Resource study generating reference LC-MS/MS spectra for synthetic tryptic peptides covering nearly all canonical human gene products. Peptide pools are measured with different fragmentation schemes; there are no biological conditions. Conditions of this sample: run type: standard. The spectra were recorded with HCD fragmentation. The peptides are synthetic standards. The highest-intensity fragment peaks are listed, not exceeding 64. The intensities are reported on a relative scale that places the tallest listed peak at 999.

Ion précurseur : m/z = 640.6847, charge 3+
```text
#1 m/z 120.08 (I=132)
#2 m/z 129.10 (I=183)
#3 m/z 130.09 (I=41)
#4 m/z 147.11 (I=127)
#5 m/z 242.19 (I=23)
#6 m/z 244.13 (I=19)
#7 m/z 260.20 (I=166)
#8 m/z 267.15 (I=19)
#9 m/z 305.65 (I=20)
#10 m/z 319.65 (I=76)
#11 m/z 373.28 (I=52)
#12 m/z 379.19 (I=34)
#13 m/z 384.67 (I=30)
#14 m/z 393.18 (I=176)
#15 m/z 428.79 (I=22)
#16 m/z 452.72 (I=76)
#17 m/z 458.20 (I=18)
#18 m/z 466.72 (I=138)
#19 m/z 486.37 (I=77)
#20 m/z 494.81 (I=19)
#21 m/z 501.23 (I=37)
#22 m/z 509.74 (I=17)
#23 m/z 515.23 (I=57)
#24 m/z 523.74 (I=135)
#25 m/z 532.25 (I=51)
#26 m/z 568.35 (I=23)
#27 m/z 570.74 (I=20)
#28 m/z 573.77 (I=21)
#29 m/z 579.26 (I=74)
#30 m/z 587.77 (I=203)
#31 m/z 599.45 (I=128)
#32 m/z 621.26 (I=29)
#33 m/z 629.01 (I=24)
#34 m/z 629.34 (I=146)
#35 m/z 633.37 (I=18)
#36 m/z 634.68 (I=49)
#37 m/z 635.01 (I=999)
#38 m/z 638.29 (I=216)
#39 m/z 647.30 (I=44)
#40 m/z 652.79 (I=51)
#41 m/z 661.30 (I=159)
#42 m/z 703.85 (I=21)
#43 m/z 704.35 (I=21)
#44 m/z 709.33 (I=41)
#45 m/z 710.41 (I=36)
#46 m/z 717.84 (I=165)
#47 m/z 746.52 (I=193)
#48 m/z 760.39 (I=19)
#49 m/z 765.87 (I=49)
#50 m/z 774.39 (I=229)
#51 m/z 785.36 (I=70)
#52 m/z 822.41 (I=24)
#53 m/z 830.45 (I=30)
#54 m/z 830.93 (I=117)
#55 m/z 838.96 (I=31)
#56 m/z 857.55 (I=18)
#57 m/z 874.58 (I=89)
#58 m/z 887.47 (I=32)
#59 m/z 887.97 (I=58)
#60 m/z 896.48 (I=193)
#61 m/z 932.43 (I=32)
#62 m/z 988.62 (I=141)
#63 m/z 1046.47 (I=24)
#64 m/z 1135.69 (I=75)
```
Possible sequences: {"KDQEHFFNQFILILK": "99%"}
Formula: C92H138N22O23; Explained intensity: 90%; Bond coverage: 13 of 14; Precursor neutral mass: 1919.032 Da; Order not fixed by the main ion series: Q3-E4
Peak assignments: 147.11 = y1; 260.20 = y2; 373.28 = y3; 486.37 = y4; 599.45 = y5; 746.52 = y6; 874.58 = y7; 988.62 = y8; 494.81 = y8++; 1135.69 = y9; 568.35 = y9++; 710.41 = y11++; 838.96 = y13++; 896.48 = y14++; 244.13 = b2; 501.23 = b4; 638.29 = b5; 319.65 = b5++; 785.36 = b6; 393.18 = b6++; 932.43 = b7; 466.72 = b7++; 1046.47 = b8; 523.74 = b8++; 587.77 = b9++; 661.30 = b10++; 717.84 = b11++; 774.39 = b12++; 830.93 = b13++; 887.47 = b14++; 129.10 = y1-H2O; 130.09 = y1-NH3; 242.19 = y2-H2O; 857.55 = y7-NH3; 633.37 = y10-NH3++; 830.45 = y13-NH3++; 887.97 = y14-NH3++; 621.26 = b5-NH3; 384.67 = b6-NH3++; 458.20 = b7-NH3++; 515.23 = b8-NH3++; 579.26 = b9-NH3++; 652.79 = b10-NH3++; 709.33 = b11-NH3++; 765.87 = b12-NH3++; 822.41 = b13-NH3++; 634.68 = precursor-H2O+++; 635.01 = precursor-NH3+++; 120.08 = immonium F